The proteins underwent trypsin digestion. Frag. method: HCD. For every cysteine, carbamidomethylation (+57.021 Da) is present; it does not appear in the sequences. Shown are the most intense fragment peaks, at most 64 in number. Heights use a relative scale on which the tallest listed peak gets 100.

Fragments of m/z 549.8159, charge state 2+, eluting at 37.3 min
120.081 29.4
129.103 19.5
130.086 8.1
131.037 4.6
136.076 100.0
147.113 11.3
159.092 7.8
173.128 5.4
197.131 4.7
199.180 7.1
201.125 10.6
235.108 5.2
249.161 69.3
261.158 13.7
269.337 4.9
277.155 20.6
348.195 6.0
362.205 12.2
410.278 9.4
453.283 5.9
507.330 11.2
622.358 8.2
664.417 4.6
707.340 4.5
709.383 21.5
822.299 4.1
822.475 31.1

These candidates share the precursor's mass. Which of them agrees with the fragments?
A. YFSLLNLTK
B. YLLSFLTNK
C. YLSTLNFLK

Candidate B.

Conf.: very high
Labelled peaks:
* 120.081 = immonium F
* 129.103 = y1-H2O
* 130.086 = y1-NH3
* 136.076 = immonium Y
* 147.113 = y1
* 173.128 = internal-LS-CO
* 201.125 = internal-LS
* 235.108 = internal-SF
* 249.161 = a2
* 261.158 = y2
* 277.155 = b2
* 348.195 = internal-LSF
* 362.205 = y3
* 622.358 = y5
* 709.383 = y6
* 822.475 = y7